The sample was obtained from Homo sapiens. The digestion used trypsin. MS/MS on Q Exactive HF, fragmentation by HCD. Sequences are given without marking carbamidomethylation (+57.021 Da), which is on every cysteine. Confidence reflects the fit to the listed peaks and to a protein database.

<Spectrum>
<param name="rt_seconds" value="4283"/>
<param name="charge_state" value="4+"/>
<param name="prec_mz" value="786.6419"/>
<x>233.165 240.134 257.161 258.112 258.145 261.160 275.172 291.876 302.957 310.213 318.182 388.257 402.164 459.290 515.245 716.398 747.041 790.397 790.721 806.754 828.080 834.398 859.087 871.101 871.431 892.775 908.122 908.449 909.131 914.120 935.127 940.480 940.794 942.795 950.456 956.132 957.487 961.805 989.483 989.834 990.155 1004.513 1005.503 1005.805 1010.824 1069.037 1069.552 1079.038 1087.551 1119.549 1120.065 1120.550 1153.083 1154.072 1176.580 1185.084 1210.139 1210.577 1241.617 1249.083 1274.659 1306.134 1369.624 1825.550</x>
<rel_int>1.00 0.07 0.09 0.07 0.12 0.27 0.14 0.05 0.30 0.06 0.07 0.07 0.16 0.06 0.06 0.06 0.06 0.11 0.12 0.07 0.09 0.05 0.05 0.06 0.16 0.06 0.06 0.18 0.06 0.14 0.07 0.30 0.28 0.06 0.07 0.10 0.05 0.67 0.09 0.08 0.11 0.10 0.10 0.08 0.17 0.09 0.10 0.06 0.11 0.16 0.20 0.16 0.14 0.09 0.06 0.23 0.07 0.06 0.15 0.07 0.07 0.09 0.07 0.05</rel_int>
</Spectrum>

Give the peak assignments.
275.172 = y2 | 388.257 = y3 | 459.290 = y4 | 716.398 = y6 | 940.480 = y15²⁺ | 1004.513 = y16²⁺ | 1069.037 = y17²⁺ | 1119.549 = y18²⁺ | 1185.084 = y19²⁺ | 790.397 = y19³⁺ | 1241.617 = y20²⁺ | 828.080 = y20³⁺ | 1306.134 = y21²⁺ | 871.101 = y21³⁺ | 942.795 = y23³⁺ | 961.805 = y24³⁺ | 1010.824 = y25³⁺ | 261.160 = b2 | 318.182 = b3 | 257.161 = y2-H2O | 258.145 = y2-NH3 | 1153.083 = y19-CH4SO²⁺ | 1176.580 = y19-NH3²⁺ | 989.483 = b9-H2O | 1369.624 = b23-H2O²⁺ | 233.165 = a2 | 402.164 = internal GSQE | 871.431 = y21³⁺ iso1

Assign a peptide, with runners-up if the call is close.
LFGSQEIMTEKDM(+15.99)ELFRDIQEQALQK
ID confidence: 0.99

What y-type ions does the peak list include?
y2, y3, y4, y6, y15, y16, y17, y18, y19, y20, y21, y23, y24 and y25.